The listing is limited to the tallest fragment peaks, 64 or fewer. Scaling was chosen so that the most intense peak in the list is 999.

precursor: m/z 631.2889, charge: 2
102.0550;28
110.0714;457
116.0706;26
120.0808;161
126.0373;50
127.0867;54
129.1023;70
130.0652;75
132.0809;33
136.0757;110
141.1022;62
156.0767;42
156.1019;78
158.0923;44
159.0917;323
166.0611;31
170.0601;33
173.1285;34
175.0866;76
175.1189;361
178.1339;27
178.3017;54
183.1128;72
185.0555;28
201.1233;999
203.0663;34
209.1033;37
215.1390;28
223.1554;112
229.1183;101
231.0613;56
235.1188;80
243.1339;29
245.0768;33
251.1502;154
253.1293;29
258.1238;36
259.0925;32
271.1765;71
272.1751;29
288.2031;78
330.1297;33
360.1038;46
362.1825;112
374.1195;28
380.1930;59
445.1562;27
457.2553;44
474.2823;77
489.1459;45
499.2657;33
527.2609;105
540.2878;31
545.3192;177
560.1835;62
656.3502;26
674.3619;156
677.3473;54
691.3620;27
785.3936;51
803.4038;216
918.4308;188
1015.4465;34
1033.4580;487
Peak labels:
* 102.06 = E immonium
* 158.09 = y1-NH3+
* 159.09 = W immonium
* 175.12 = y1+
* 201.12 = a2+
* 203.07 = int(DD-CO)
* 229.12 = b2+
* 231.06 = int(DD)
* 245.08 = int(DE)
* 258.12 = int(AW)
* 259.09 = int(EE)
* 271.18 = y2-NH3+
* 288.20 = y2+
* 330.13 = int(EEA)
* 360.10 = int(DDE)
* 374.12 = int(DEE)
* 445.16 = int(DEEA)
* 457.26 = y3-NH3+
* 474.28 = y3+
* 489.15 = int(DDEE)
* 545.32 = y4+
* 656.35 = y5-H2O+
* 674.36 = y5+
* 785.39 = y6-H2O+
* 803.40 = y6+
* 918.43 = y7+
* 1015.45 = y8-H2O+
* 1033.46 = y8+
Top candidate: DIDDEEAWIR (0.99)
Chemical formula: C54H80N14O21 | Theoretical neutral mass: 1260.5622 Da | Intensity explained: 60% | Bond coverage: 8 of 9 | From protein: Spectrin alpha chain (O3P69_001268, A0AAW0UPI8) | Species: Scylla paramamosain | Observed mass: 1260.563 Da | Residues whose order the peaks leave open: D1-I2

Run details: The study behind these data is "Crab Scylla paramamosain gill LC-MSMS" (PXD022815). In terms of species, the sample is from Scylla paramamosain. Protease: trypsin. Spectra were recorded on Orbitrap Fusion Lumos using HCD fragmentation.